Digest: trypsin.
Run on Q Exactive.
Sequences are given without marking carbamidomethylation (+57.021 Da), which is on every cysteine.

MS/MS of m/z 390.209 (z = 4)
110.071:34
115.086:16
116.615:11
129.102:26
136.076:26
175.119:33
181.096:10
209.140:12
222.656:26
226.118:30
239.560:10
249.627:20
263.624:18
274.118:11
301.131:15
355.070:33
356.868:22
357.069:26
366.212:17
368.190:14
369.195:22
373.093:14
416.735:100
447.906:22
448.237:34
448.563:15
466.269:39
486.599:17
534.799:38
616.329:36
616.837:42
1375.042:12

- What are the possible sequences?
  TPQYHVTSAELRR
Confidence: firm, 99%

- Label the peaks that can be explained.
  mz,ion
110.071,H immonium
136.076,Y immonium
175.119,y1+
181.096,b2-H2O+
222.656,y3++
226.118,int PQ
301.131,int YH
356.868,y9+++
366.212,y6++
416.735,y7++
466.269,y8++
534.799,y9++
616.329,y10++
616.837,y10++ 13C

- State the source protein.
  Mitochondrial RNA binding protein (C4B63_34g369, A0A2V2VCR2, Trypanosoma cruzi), residues 694 to 706 (other genes whose proteins hold it: 1).

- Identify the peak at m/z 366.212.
  m/z 366.212 is y6++: the last 6 residues (SAELRR), charge 2+.